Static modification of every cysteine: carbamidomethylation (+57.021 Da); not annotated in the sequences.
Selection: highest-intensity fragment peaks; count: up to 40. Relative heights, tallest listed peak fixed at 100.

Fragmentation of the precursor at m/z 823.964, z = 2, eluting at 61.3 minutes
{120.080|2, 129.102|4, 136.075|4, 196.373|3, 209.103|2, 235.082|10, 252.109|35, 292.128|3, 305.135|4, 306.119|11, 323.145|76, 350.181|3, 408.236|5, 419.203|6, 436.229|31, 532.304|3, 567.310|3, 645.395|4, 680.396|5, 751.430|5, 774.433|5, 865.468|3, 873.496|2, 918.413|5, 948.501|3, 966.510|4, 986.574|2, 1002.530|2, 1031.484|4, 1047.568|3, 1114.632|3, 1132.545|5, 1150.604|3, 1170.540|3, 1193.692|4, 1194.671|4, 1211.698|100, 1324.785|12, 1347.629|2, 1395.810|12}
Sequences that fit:
  NHAIPGALVELANTVK (near certain)
Modifications: none
Share of listed intensity explained: 85%
Cleavages seen: 9 of 15
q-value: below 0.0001
Protein's organism: Sordaria macrospora
Precursor neutral mass: 1645.913 Da
Matched peaks: y5 = 532.304, y6 = 645.395, y9 = 986.574, y11 = 1114.632, y12 = 1211.698, y13 = 1324.785, y14 = 1395.810, b2 = 252.109, b3 = 323.145, b4 = 436.229, b8 = 774.433, b9 = 873.496, b10 = 1002.530, y1-H2O = 129.102, y12-H2O = 1193.692, y12-NH3 = 1194.671, b2-NH3 = 235.082, b3-H2O = 305.135, b3-NH3 = 306.119, b4-NH3 = 419.203, a4 = 408.236, int HA = 209.103, int PGALVE = 567.310

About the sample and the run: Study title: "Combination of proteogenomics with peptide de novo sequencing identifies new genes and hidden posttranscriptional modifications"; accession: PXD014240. Taxon: Sordaria macrospora. Sample conditions: strain: R19027 (wild type); genotype: wild type; genome: PRJNA391581; material: mycelium; time: 7 days; medium: BMM liquid medium; method: trypsin digestion, pH 8. Proteins were subjected to digestion with trypsin.